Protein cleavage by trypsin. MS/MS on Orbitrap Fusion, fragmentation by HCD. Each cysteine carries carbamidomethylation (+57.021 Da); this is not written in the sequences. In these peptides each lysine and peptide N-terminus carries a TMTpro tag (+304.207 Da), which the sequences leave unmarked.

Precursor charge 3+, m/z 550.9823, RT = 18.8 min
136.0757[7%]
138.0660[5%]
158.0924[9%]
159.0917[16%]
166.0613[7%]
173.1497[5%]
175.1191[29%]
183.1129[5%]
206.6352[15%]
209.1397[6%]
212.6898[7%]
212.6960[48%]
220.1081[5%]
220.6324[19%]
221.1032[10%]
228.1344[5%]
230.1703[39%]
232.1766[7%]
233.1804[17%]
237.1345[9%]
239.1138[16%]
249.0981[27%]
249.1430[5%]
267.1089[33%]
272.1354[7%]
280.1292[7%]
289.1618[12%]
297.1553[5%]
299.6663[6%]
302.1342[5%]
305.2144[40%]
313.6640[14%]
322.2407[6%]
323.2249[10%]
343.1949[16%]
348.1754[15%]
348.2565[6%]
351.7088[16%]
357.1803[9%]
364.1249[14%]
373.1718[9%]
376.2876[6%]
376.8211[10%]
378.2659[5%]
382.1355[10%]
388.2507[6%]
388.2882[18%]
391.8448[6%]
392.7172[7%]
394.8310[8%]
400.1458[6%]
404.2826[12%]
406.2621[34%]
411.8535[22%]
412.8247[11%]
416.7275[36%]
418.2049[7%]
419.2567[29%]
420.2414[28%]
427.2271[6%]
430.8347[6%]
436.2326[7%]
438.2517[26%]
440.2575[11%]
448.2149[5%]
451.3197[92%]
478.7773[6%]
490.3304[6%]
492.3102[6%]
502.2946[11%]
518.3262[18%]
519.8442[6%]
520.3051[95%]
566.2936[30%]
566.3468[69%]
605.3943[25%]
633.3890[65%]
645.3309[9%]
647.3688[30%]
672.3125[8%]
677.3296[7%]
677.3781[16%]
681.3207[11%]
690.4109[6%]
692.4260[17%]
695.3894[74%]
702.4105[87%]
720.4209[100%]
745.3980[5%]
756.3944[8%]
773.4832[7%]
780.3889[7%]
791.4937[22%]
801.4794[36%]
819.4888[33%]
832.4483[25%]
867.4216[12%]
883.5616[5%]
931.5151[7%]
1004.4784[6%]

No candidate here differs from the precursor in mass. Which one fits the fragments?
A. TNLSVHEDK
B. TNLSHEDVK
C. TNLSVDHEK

Choice A, TNLSVHEDK. Matched b and y ions stand at 12 for A, 6 for B and 9 for C.

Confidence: very high
Peak annotations: 720.42 (b4+), 520.31 (b2+), 451.32 (y1+), 702.41 (b4-H2O+), 695.39 (y3+), 566.35 (y2+), 633.39 (b3+), 305.21 (intact tag), 416.73 (y4++), 801.48 (b5-H2O+), 406.26 (b1+), 819.49 (b5+), 267.11 (internal HE), 249.10 (internal HE-H2O), 832.45 (y4+), 605.39 (a3+), 791.49 (a5+), 692.43 (a4+), 677.38 (y3-H2O+), 239.11 (internal HE-CO), 364.12 (internal HED-H2O), 502.29 (b2-H2O+), 382.14 (internal HED), 237.13 (internal VH), 931.52 (y5+), 492.31 (a2+), 478.78 (b6++), 209.14 (internal VH-CO), 228.13 (internal NL), 378.27 (a1+)